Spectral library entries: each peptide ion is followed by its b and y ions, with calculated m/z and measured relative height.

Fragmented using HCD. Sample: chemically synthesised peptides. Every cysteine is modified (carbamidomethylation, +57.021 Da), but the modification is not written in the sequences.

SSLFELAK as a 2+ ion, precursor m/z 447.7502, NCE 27
147.113=9 = y1, 175.071=22 = b2, 218.150=12 = y2, 288.155=3 = b3, 304.176=1 = y5++, 331.234=13 = y3, 360.718=6 = y6++, 404.234=2 = y7++,
460.277=16 = y4, 607.345=100 = y5, 720.429=44 = y6, 807.461=14 = y7

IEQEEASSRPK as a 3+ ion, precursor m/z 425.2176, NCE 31
147.113=17 = y1, 243.134=40 = b2, 244.166=22 = y2, 371.193=17 = b3, 487.299=31 = y4, 516.259=38 = y9++, 574.331=100 = y5, 580.781=54 = y10++,
645.368=82 = y6, 774.410=50 = y7, 903.453=49 = y8

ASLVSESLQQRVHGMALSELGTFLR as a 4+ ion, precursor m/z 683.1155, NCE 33
159.076=14 = b2, 175.119=18 = y1, 272.160=13 = b3, 288.203=8 = y2, 371.229=7 = b4, 435.271=16 = y3, 536.319=22 = y4, 593.341=100 = y5,
648.348=3 = y17+++, 706.425=23 = y6, 716.374=5 = y13++, 718.386=6 = b13++, 746.897=7 = b14++, 787.078=16 = y21+++, 787.420=26 = b8, 812.417=11 = b15++,
814.753=9 = b23+++, 820.101=11 = y22+++, 835.467=11 = y7, 847.936=13 = b16++, 857.795=4 = y23+++, 886.806=4 = y24+++, 904.478=21 = b17++, 922.499=17 = y8,
947.994=7 = b18++, 1012.515=27 = b19++, 1072.076=4 = y19++, 1106.620=4 = y10, 1180.113=4 = y21++, 1294.682=4 = y12

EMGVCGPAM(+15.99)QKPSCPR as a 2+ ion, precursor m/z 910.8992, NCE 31
261.090=2 = b2, 272.172=14 = y2, 318.112=15 = b3, 417.180=5 = b4, 432.202=3 = y3, 519.234=4 = y4, 594.287=14 = y10++, 616.287=100 = y5,
622.797=20 = y11++, 702.813=42 = y12++, 744.382=18 = y6, 752.347=5 = y13++, 780.858=31 = y14++, 872.441=15 = y7, 1019.476=7 = y8, 1187.566=17 = y10,
1205.511=4 = b11, 1244.587=23 = y11, 1404.618=17 = y12

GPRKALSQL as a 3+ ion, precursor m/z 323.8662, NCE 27
132.102=44 = y1, 255.661=14 = b5++, 311.183=14 = b3, 312.203=46 = b6++, 355.719=100 = b7++, 419.748=45 = b8++, 439.278=7 = b4, 510.315=39 = b5,
623.399=46 = b6

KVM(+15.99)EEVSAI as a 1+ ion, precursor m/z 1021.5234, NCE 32
132.102=4 = y1, 228.171=9 = b2, 375.206=26 = b3, 504.249=28 = b4, 633.291=64 = b5, 732.360=100 = b6, 819.392=41 = b7, 890.429=63 = b8